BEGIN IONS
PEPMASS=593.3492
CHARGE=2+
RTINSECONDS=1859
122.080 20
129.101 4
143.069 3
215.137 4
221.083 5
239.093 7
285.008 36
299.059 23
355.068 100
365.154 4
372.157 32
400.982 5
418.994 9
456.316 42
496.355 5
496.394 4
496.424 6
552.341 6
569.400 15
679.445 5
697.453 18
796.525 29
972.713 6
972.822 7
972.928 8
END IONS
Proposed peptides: {"ELM[+15.9949]VQLPLVK": "90%"}
Chemical formula: C54H96N12O15S
Calculated mass: 1184.6839 Da
Precursor error: -0.0 ppm
Peak labels:
ion	m/z
y4	456.316
y5	569.400
y6	697.453
y7	796.525
y1-H2O	129.101
b3-H2O	372.157
a2	215.137

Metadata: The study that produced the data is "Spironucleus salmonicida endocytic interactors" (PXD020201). Derived from Spironucleus salmonicida. Peptides were generated by digestion with trypsin. The mass spectrometer was Orbitrap Fusion Lumos.